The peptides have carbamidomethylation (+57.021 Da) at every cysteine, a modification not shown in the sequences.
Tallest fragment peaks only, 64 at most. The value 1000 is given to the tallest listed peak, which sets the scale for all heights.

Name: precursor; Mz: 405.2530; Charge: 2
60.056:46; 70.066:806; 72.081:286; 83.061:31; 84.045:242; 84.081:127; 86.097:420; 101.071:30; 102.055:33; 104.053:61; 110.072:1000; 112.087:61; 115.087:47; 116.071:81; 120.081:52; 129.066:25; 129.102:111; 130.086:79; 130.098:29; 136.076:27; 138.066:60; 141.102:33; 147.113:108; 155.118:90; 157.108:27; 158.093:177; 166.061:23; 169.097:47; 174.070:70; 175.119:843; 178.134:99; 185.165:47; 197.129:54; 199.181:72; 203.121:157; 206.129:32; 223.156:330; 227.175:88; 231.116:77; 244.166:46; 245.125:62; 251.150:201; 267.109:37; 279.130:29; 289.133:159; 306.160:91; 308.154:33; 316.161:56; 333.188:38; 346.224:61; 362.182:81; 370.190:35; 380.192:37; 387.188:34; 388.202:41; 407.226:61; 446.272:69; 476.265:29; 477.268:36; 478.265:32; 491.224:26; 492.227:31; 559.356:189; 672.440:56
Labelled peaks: immonium H (110.072), y(1) (175.119), immonium L/I (86.097), a(2) (223.156), b(2) (251.150), y(5) (559.356), y(1)-NH3 (158.093), internal LI (227.175), internal LI-CO (199.181), y(4) (446.272), y(2)-NH3 (245.125), b(3)-H2O (346.224), immonium R-NH3 (112.087), y(6) (672.440), y(3)-NH3 (316.161), y(3) (333.188), y(1)-H2O (157.108)
Potential peptides:
- HLIIASR (99%)
PTMs: none | Chemical formula: C36H64N12O9 | Explained intensity: 49% | Backbone bonds with an ion: 5 of 6 | Observed mass: 808.491 Da | Order taken from the database: A5-S6

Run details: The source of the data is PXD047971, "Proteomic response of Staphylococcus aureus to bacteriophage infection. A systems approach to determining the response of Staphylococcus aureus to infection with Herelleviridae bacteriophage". Origin (species): Staphylococcus aureus. Sample conditions: strain: SA191REV (sequence type 239); material: cells; medium: LB. Peptides were generated by digestion with trypsin. The spectra were recorded on Q Exactive HF.